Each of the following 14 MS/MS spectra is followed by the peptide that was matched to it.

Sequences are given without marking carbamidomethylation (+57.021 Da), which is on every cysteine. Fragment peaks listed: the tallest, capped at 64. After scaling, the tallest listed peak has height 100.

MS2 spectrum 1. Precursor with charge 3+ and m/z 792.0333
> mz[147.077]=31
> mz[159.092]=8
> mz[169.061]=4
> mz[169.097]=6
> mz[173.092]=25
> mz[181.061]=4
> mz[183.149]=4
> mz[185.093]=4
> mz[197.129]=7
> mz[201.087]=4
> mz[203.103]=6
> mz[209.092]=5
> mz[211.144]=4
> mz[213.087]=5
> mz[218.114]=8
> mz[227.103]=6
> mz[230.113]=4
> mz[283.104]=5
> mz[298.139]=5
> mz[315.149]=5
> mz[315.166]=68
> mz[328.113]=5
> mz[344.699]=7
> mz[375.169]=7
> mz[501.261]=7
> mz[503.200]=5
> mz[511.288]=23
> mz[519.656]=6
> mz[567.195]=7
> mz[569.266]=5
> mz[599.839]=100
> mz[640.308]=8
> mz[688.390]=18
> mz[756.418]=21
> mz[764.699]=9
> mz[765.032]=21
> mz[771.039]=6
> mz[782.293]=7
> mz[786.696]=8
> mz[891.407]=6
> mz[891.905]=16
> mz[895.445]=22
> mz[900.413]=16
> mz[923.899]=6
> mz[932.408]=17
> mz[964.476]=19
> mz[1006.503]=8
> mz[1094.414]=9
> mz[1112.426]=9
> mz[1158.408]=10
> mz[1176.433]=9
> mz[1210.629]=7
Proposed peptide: EGNM[Oxidation]HYDTPDIRRFDPVPAQ (fairly confident)
Order taken from the database: E1-H5, Y6-D10, I11-D15, P16-V17
Annotation: y1 (147.077) | b2-H2O (169.061) | int(PA) (169.097) | int(PD-CO) (185.093) | int(PV) (197.129) | y2-NH3 (201.087) | int(PD) (213.087) | y2 (218.114) | b3-H2O (283.104) | y3-NH3 (298.139) | y3 (315.166) | y5 (511.288) | b5-H2O (567.195) | y10++ (599.839) | y15++ (895.445) | b15-NH3++ (923.899) | b15++ (932.408) | b10-CH4SO (1112.426) | b10-H2O (1158.408) | b10 (1176.433)

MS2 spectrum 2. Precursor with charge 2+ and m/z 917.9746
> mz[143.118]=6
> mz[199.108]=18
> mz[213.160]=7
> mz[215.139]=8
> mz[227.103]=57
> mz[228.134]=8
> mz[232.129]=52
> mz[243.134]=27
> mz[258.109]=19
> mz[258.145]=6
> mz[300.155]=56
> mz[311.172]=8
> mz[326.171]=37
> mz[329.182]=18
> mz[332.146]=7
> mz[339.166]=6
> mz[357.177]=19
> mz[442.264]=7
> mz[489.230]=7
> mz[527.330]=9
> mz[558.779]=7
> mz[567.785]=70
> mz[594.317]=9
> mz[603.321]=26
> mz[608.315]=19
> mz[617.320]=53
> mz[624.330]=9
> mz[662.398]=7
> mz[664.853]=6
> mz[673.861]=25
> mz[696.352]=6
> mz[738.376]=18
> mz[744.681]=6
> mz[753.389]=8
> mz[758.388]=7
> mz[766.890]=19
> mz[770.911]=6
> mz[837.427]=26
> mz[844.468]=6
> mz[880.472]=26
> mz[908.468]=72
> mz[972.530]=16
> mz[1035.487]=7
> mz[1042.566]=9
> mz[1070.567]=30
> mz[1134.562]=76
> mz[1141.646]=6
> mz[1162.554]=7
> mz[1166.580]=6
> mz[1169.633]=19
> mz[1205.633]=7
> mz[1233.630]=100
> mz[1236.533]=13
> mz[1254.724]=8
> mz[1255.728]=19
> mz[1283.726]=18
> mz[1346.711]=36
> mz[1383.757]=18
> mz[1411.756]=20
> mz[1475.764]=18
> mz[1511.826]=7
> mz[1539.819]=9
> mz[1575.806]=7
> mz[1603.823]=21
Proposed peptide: VGTIRYM[Oxidation]APEVLEGAVN (confident)
Order taken from the database: V1-T3, I4-R5, Y6-M7, P9-E10, V16-N17
Annotation: int(PE-CO) (199.108) | int(VL) (213.160) | int(TI) (215.139) | int(PE) (227.103) | int(GAV) (228.134) | y2 (232.129) | int(LE) (243.134) | int(EGA) (258.109) | b3 (258.145) | int(LEG) (300.155) | int(PEV) (326.171) | int(EGAV) (357.177) | y5 (489.230) | b5 (527.330) | b10-H2O++ (558.779) | b10++ (567.785) | b11-H2O++ (608.315) | b11++ (617.320) | b12-H2O++ (664.853) | b12++ (673.861) | b13++ (738.376) | b14-NH3++ (758.388) | b14++ (766.890) | b7 (837.427) | b8-CH4SO (844.468) | a8 (880.472) | b8 (908.468) | b10-CH4SO (1070.567) | b10 (1134.562) | b11-CH4SO (1169.633) | a11 (1205.633) | b11 (1233.630) | b12 (1346.711) | b13-CH4SO (1411.756) | b13 (1475.764) | b15-CH4SO (1539.819) | b15 (1603.823)

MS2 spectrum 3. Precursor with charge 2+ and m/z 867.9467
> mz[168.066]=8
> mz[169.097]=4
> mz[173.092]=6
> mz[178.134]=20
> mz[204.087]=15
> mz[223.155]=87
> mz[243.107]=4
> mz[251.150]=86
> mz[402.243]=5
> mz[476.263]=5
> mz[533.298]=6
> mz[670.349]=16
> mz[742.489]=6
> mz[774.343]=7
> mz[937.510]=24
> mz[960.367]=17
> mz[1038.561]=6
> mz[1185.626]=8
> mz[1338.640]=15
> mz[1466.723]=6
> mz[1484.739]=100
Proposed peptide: HLPSDFTPAVHASLDK (fairly confident)
Order taken from the database: H1-L2, P3-D5, P8-V10, A12-K16
Annotation: int(PA) (169.097) | a2 (223.155) | b2 (251.150) | int(PAVHA) (476.263) | y5 (533.298) | y6 (670.349) | y9 (937.510) | y10 (1038.561) | y11 (1185.626) | y14-H2O (1466.723) | y14 (1484.739)

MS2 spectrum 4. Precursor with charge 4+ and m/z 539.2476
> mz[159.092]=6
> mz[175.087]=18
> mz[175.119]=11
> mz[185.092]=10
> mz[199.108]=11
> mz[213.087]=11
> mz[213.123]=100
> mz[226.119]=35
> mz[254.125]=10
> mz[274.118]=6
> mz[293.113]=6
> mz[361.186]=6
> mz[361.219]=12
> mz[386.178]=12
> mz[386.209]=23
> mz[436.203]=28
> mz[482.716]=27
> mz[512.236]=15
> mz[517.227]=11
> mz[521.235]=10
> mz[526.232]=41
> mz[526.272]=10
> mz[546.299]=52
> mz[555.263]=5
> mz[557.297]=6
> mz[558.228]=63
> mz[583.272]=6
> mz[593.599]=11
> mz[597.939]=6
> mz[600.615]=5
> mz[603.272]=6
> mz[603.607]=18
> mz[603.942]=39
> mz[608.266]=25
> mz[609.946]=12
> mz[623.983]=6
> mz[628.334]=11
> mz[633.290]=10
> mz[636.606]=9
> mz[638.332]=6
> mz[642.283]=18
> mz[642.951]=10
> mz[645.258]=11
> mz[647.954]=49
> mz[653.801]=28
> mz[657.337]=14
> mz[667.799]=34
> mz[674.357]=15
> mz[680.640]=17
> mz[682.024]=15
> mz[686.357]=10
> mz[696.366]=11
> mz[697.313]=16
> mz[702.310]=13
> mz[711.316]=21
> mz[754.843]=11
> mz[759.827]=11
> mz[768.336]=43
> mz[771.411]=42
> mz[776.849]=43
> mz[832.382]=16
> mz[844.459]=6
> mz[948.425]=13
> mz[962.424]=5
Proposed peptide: NRDGDSYRSPWSNKYDPP (confident)
Order taken from the database: R2-D3, G4-D5, Y7-R8, P10-W11, Y15-D16
Annotation: imm. W (159.092) | int(SP) (185.092) | int(DP) (213.087) | y2 (213.123) | b2-NH3 (254.125) | int(WS) (274.118) | b3 (386.178) | b8++ (482.716) | b9-H2O++ (517.227) | int(NKYD) (521.235) | b9++ (526.232) | b14+++ (555.263) | b5 (558.228) | b6 (645.258) | b16+++ (647.954) | b11++ (667.799) | y17+++ (680.640) | b12-H2O++ (702.310) | b12++ (711.316) | b13-NH3++ (759.827) | b13++ (768.336) | b14++ (832.382) | b16-H2O++ (962.424)

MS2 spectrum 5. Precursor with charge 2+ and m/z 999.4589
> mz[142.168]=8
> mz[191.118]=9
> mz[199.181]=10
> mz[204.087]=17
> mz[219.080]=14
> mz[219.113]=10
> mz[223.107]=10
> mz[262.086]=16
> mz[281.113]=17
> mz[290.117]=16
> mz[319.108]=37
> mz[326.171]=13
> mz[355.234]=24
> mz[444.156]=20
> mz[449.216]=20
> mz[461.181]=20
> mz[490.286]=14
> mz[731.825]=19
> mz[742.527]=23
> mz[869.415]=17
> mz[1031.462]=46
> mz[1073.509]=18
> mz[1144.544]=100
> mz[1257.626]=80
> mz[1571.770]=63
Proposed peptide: LPDVHSGYGFAIGNM[Oxidation]AAFD (fairly confident)
Order taken from the database: L1-D3, V4-Y8, G9-F10, G13-A17, F18-D19
Annotation: y2 (281.113) | int(M[Oxidation]AA) (290.117) | int(GNM[Oxidation]) (319.108) | b3 (326.171) | int(PDVH) (449.216) | b8 (869.415) | b10 (1073.509) | b11 (1144.544) | b12 (1257.626)

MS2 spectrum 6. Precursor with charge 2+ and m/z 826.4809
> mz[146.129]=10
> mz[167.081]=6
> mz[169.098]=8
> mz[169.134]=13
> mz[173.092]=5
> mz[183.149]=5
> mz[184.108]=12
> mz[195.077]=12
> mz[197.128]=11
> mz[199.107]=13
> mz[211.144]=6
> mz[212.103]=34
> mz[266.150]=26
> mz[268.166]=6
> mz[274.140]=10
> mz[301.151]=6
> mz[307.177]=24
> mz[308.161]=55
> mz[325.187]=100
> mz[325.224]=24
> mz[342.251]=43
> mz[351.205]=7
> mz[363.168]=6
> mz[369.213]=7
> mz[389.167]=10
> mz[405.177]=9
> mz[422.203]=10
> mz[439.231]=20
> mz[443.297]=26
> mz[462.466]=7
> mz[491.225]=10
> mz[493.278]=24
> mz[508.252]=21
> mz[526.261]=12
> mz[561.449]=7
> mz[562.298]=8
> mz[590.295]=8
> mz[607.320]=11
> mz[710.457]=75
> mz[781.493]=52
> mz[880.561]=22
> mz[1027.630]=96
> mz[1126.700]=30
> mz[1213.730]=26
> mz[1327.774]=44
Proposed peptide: NPLNSVFVAPAVTPVK-[Amidated] (confident)
Order taken from the database: N1-P2, P10-V12, P14-V15
Annotation: y1 (146.129) | int(AP) (169.098) | int(PV-CO) (169.134) | int(PL-CO) (183.149) | a2 (184.108) | b2-NH3 (195.077) | int(PV) (197.128) | int(TP) (199.107) | int(PL) (211.144) | b2 (212.103) | int(VAP) (268.166) | int(NSV) (301.151) | b3-H2O (307.177) | b3-NH3 (308.161) | b3 (325.187) | y3-NH3 (325.224) | y3 (342.251) | int(PAVT) (369.213) | b4-NH3 (422.203) | b4 (439.231) | y4 (443.297) | b5-H2O (508.252) | b5 (526.261) | b6-H2O (607.320) | y7 (710.457) | y8 (781.493) | y9 (880.561) | y10 (1027.630) | y11 (1126.700) | y12 (1213.730) | y13 (1327.774)

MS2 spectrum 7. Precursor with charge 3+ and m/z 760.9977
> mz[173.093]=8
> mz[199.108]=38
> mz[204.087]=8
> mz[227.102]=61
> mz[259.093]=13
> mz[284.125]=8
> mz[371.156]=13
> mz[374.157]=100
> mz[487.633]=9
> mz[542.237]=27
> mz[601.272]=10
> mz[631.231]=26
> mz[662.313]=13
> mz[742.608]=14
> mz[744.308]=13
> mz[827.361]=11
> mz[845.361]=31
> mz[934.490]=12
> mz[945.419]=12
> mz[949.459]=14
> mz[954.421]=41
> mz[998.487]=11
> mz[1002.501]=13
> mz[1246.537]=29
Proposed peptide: DDREDITHTYKYPEGSPEE (fairly confident)
Order taken from the database: D1-D5, H8-T9, K11-S16, P17-E19
Annotation: int(PE-CO) (199.108) | int(PE) (227.102) | y2-H2O (259.093) | int(PEG) (284.125) | int(PEGS) (371.156) | y3 (374.157) | b9++ (542.237) | b5 (631.231) | b6 (744.308) | b7-H2O (827.361) | b7 (845.361) | b16-H2O++ (945.419) | b16++ (954.421) | b10 (1246.537)

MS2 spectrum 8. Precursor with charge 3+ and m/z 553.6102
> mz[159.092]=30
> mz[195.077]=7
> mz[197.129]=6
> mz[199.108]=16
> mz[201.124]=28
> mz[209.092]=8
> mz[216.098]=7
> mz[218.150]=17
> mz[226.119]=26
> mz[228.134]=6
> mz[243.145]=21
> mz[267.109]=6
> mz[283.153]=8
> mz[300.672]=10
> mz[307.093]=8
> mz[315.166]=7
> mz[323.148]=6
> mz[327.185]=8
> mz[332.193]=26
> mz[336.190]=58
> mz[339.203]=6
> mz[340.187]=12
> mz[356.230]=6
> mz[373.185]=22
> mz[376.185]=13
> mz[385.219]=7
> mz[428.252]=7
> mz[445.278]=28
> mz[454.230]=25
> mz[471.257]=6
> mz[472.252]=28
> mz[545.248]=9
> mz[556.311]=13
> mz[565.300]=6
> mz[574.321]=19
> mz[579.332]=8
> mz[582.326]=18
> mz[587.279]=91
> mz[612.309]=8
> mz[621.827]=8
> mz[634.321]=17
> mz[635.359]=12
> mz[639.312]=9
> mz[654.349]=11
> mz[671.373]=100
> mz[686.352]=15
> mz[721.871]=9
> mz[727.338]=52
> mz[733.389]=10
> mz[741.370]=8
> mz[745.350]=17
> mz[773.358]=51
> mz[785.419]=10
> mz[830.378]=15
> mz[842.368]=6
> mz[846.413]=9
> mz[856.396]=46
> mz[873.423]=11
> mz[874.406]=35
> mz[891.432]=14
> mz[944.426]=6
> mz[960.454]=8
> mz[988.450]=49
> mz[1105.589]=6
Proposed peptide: DIRSDWTNPEINKA (confident)
Order taken from the database: D1-R3, K13-A14
Annotation: imm. W (159.092) | a2 (201.124) | int(TN) (216.098) | y2 (218.150) | int(IN) (228.134) | int(NK) (243.145) | y3-NH3 (315.166) | y6-H2O++ (327.185) | y3 (332.193) | y6++ (336.190) | int(PEI) (340.187) | int(INK) (356.230) | b3 (385.219) | y4-NH3 (428.252) | y4 (445.278) | int(NPEI) (454.230) | b4 (472.252) | int(RSDW) (545.248) | y5-H2O (556.311) | y5 (574.321) | int(PEINK) (582.326) | b5 (587.279) | y6-NH3 (654.349) | y6 (671.373) | b6 (773.358) | y7 (785.419) | a7 (846.413) | b7-H2O (856.396) | b7 (874.406) | a8 (960.454) | b8 (988.450)

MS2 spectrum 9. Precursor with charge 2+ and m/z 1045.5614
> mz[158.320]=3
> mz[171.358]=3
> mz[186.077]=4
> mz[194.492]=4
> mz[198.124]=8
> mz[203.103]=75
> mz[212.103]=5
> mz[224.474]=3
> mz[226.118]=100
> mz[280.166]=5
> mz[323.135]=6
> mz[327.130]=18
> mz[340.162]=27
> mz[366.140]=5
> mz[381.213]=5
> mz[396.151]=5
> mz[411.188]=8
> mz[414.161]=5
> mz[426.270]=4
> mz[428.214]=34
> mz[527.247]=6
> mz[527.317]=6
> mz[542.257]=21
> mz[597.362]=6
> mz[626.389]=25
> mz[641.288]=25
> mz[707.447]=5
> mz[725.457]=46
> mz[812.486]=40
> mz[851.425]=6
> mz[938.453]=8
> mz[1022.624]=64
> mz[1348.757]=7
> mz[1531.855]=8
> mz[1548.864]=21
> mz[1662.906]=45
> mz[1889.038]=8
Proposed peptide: KPTVTVVSPLPNDSINPQPS (confident)
Order taken from the database: K1-V4, P9-L10, P11-D13, S14-I15, P17-Q18, P19-S20
Annotation: int(PQ-CO) (198.124) | y2 (203.103) | int(PN) (212.103) | int(PQ) (226.118) | int(PND) (327.130) | int(NPQ) (340.162) | y4-NH3 (411.188) | int(PNDS) (414.161) | b4 (426.270) | y4 (428.214) | int(PNDSI) (527.247) | b5 (527.317) | y5 (542.257) | int(PTVTVV) (597.362) | b6 (626.389) | int(PNDSIN) (641.288) | b7-H2O (707.447) | b7 (725.457) | b8 (812.486) | b10 (1022.624) | b13 (1348.757) | b15 (1548.864) | b16 (1662.906)

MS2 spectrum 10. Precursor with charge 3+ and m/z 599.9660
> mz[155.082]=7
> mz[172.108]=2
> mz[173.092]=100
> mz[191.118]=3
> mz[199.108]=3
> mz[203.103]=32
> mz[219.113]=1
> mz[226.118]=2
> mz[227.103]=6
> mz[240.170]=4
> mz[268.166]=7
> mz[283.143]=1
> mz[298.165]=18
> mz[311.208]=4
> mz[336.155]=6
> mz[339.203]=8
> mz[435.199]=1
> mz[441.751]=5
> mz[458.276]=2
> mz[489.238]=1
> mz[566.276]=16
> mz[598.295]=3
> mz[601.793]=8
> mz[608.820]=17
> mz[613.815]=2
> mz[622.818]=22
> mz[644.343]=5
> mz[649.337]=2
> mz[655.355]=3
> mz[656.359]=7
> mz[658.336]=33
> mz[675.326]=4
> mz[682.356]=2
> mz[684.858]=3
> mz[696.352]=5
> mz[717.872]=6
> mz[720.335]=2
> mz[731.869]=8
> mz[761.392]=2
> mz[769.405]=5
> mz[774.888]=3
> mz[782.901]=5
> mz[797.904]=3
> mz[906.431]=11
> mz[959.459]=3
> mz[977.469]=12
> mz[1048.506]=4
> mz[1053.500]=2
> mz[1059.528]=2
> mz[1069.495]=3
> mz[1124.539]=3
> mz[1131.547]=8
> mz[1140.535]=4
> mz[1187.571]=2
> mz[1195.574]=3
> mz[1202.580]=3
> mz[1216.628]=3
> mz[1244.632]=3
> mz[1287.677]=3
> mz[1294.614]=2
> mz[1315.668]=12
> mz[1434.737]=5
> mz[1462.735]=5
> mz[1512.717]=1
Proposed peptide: KEVDRYDAPGIAFYPG (fairly confident)
Order taken from the database: K1-D7, P9-G10, P15-G16
Annotation: y2-H2O (155.082) | y2 (173.092) | int(AF-CO) (191.118) | int(AF) (219.113) | int(APG) (226.118) | int(PGI) (268.166) | y3 (336.155) | b3-H2O (339.203) | int(DRY) (435.199) | b8++ (489.238) | b10++ (566.276) | b11-H2O++ (613.815) | b11++ (622.818) | b12-H2O++ (649.337) | b12++ (658.336) | b13++ (731.869) | b7 (906.431) | b8-H2O (959.459) | b8 (977.469) | b10 (1131.547) | a11 (1216.628) | b11 (1244.632) | a12 (1287.677) | b12 (1315.668) | a13 (1434.737) | b13 (1462.735)

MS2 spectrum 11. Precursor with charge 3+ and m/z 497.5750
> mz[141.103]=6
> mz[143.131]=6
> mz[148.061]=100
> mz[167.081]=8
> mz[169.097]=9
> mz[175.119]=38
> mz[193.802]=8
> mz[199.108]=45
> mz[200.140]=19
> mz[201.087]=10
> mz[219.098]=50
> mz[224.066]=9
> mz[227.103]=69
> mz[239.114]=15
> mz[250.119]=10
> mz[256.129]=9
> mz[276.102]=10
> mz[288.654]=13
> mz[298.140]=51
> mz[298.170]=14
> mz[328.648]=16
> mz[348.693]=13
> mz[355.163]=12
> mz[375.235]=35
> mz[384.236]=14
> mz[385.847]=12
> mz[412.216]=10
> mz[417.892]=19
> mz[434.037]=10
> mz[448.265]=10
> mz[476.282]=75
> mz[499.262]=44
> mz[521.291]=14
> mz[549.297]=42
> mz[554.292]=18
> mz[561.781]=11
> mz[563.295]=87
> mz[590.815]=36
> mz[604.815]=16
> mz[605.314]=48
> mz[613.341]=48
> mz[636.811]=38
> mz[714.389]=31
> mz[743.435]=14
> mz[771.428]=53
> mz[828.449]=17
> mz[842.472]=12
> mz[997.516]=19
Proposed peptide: NLRKMGAPEAGM[Oxidation]AE (fairly confident)
Order taken from the database: N1-R3, K4-A7, P8-E9, A10-G11
Annotation: y1 (148.061) | a2 (200.140) | y2-H2O (201.087) | y2 (219.098) | int(AGM[Oxidation]) (276.102) | int(APE) (298.140) | int(GAPE) (355.163) | b3 (384.236) | b9++ (499.262) | b11-H2O++ (554.292) | b11++ (563.295) | b12++ (636.811) | a7 (743.435) | b7 (771.428) | b9 (997.516)

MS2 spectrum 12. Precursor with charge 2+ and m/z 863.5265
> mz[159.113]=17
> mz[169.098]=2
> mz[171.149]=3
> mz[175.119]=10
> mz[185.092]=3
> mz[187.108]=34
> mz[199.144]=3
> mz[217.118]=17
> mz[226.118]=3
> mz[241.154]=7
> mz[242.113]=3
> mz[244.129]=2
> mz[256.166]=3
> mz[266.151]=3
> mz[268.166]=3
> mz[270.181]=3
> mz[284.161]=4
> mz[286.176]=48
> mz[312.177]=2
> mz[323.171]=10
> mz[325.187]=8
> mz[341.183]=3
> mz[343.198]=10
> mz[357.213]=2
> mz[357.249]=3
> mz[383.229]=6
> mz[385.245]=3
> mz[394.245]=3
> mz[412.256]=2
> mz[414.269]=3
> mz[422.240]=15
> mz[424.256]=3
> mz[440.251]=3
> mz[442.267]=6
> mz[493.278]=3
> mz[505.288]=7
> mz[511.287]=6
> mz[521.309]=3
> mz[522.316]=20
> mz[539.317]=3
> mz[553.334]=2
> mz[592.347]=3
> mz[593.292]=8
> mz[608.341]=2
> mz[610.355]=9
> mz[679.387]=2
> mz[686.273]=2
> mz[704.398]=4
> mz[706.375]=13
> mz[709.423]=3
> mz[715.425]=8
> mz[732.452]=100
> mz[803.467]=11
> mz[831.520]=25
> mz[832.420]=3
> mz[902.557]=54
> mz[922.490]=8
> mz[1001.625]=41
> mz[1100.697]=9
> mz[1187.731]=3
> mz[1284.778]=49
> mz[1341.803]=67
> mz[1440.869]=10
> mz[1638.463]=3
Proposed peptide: SVVVGPSVVAVPLPLHR (confident)
Order taken from the database: S1-V2, P12-L13, P14-L15
Annotation: a2 (159.113) | b2-H2O (169.098) | int(VV-CO) (171.149) | y1 (175.119) | int(PS) (185.092) | b2 (187.108) | int(VV) (199.144) | int(GPS) (242.113) | int(VVG) (256.166) | int(PSV-H2O) (266.151) | b3-H2O (268.166) | int(VVA) (270.181) | int(PSV) (284.161) | b3 (286.176) | y2 (312.177) | int(VGPS) (341.183) | int(SVVA) (357.213) | a4 (357.249) | int(PSVV) (383.229) | b4 (385.245) | a5 (414.269) | b5-H2O (424.256) | b5 (442.267) | y4-NH3 (505.288) | b6-H2O (521.309) | y4 (522.316) | b6 (539.317) | int(PSVVAV) (553.334) | b7-H2O (608.341) | y6-NH3 (715.425) | y6 (732.452) | y7 (831.520) | y8 (902.557) | y9 (1001.625) | y10 (1100.697) | y11 (1187.731) | y12 (1284.778) | y13 (1341.803) | y14 (1440.869)

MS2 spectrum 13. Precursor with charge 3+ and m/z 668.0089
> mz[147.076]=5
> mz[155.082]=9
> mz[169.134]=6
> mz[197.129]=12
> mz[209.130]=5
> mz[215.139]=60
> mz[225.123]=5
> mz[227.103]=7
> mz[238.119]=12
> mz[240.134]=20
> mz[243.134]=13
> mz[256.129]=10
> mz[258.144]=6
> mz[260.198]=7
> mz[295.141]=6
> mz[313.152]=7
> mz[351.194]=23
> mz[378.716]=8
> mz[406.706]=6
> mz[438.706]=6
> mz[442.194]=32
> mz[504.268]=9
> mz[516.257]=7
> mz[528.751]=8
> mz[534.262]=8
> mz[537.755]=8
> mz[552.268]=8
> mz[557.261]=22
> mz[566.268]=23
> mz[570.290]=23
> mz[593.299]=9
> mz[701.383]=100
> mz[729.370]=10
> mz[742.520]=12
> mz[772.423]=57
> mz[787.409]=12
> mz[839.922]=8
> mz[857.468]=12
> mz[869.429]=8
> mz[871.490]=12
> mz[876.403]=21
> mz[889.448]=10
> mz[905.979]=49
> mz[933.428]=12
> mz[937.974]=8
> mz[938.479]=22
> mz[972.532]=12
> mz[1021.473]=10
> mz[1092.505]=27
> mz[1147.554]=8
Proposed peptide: GPDGRFVM[Oxidation]GPTVAPSQEKL (confident)
Order taken from the database: G1-P2, D3-V7, P14-E17, K18-L19
Annotation: b2 (155.082) | int(GPT-H2O) (238.119) | int(GPT) (256.129) | y2 (260.198) | int(PSQ-H2O) (295.141) | int(PSQ) (313.152) | y6++ (351.194) | b8++ (438.706) | int(PSQE) (442.194) | b11-H2O++ (557.261) | b11++ (566.268) | int(PSQEK) (570.290) | y6 (701.383) | b7 (729.370) | y7 (772.423) | b9-CH4SO (869.429) | y8 (871.490) | b8 (876.403) | b9 (933.428) | y9 (972.532)

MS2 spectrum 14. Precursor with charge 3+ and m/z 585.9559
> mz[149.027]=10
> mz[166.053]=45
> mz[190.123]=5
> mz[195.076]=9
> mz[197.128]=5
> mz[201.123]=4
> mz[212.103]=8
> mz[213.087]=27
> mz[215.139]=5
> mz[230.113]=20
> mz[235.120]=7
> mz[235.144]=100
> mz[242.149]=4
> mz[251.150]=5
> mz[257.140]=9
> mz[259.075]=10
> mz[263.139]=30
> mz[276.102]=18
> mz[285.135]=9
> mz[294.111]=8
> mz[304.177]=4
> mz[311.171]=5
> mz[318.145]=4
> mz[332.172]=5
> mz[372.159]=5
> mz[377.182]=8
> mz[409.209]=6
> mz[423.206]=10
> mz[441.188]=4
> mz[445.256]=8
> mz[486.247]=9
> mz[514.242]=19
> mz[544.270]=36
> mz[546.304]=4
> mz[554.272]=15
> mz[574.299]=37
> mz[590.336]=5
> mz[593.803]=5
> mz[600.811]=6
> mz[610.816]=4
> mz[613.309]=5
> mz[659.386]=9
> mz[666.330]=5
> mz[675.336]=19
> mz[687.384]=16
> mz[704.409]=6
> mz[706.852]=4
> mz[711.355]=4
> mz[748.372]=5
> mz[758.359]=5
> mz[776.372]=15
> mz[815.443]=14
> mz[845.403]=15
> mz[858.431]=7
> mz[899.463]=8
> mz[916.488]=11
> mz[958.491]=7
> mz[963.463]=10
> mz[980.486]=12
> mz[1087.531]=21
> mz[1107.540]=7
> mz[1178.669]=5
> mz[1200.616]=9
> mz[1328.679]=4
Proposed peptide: YVTQFHPPHIEIQM[Oxidation] (confident)
Order taken from the database: Y1-V2, T3-H6, P7-H9
Annotation: y1 (166.053) | y2-CH4SO (230.113) | a2 (235.144) | b2 (263.139) | y2-H2O (276.102) | y2 (294.111) | int(HPP) (332.172) | int(TQF) (377.182) | int(PPHI) (445.256) | int(TQFH) (514.242) | b9++ (554.272) | int(PPHIE) (574.299) | b10++ (610.816) | b11-H2O++ (666.330) | b11++ (675.336) | int(PPHIEI) (687.384) | b6-H2O (758.359) | b6 (776.372) | y8-CH4SO (916.488) | y8-NH3 (963.463) | y8 (980.486) | b9 (1107.540) | y10-CH4SO (1200.616) | y11-CH4SO (1328.679)

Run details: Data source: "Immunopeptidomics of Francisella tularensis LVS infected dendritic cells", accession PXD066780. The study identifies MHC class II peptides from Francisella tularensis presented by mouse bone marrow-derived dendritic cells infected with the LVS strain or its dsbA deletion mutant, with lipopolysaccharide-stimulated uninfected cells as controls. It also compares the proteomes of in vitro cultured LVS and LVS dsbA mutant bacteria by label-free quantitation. MHC-II (I-Ab) complexes were immunoprecipitated with Y-3P antibody, acid-eluted and cleaned by SCX and C18 solid-phase extraction. Bacterial pellets were lysed in SDC and digested with Lys-C/trypsin. Nano-LC C18 reversed phase with positive-mode HCD DDA on a Q Exactive. The peptides were analyzed without enzymatic digestion. MS instrument: Q Exactive.